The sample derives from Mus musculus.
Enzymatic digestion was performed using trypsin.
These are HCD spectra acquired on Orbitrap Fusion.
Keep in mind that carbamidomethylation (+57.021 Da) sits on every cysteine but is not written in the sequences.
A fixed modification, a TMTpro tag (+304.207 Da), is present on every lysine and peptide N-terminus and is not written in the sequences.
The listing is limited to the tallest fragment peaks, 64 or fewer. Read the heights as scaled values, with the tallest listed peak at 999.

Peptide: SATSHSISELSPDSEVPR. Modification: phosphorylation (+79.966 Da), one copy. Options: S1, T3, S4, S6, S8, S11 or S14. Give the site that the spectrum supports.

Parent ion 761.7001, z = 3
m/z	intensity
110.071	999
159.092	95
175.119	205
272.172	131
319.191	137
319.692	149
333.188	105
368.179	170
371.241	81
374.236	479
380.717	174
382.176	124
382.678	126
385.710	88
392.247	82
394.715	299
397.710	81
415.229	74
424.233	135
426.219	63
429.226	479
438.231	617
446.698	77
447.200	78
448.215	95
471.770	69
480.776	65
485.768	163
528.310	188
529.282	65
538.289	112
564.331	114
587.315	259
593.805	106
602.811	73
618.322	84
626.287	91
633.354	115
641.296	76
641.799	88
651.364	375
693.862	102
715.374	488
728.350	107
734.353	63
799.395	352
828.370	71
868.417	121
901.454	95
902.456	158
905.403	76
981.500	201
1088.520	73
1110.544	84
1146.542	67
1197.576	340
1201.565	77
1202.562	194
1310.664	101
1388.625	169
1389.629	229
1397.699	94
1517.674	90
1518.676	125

SATSHSISELS(ph)PDSEVPR, with S11 as the site. Looking at b(8)^2 at 538.289 and b(9)^2 at 602.811, the match is with S11, not with S8. S11 fits y(5) at 587.315 and y(7) at 799.395; the alternative, S14, fails to. Checked against b(6)^2 at 438.231, b(8)^2 at 538.289 and b(9)^2 at 602.811: S11 fits, no fit for S6.

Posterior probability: 0.99
Fragment assignments: 175.119: y(1) | 272.172: y(2) | 371.241: y(3) | 587.315: y(5) | 799.395: y(7) | 392.247: b(1) | 564.331: b(3) | 651.364: b(4) | 394.715: b(5)^2 | 438.231: b(6)^2 | 538.289: b(8)^2 | 602.811: b(9)^2 | 868.417: y(8)-98 | 981.500: y(9)-98 | 1110.544: y(10)-98 | 1197.576: y(11)-98 | 1310.664: y(12)-98 | 1397.699: y(13)-98 | 633.354: b(4)-18 | 385.710: b(5)-18^2 | 429.226: b(6)-18^2 | 485.768: b(7)-18^2 | 529.282: b(8)-18^2 | 593.805: b(9)-18^2 | 693.862: b(11)-98^2 | 110.071: imm. H